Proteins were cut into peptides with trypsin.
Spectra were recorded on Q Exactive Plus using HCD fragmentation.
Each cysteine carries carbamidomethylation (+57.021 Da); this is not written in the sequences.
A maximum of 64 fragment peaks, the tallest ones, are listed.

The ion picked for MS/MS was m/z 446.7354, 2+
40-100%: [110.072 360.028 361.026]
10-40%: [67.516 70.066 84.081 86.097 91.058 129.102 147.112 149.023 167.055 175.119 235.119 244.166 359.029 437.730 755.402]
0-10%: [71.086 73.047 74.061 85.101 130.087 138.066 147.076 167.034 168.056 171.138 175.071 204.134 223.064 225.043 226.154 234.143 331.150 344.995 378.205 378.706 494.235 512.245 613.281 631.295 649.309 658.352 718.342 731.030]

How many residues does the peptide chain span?
8 residues long.

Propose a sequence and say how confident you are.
{"HPNQATPK": "probable"}

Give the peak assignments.
70.066 (immonium P), 74.061 (immonium T), 84.081 (immonium K-NH3), 110.072 (immonium H), 129.102 (y1-H2O), 130.087 (y1-NH3), 147.112 (y1), 226.154 (y2-H2O), 235.119 (b2), 244.166 (y2), 331.150 (b3-H2O), 378.205 (y7++), 437.730 (prec-H2O++), 512.245 (internal PNQAT), 631.295 (b6-H2O), 649.309 (b6), 658.352 (y6), 755.402 (y7)

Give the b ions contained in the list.
b2 and b6.

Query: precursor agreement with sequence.
Taking 446.7354 as the calculated m/z, the error equals 0.0 ppm.

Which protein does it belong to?
Enhancer of mRNA-decapping protein 3 (EDC3, Q96F86), residues 168 to 175.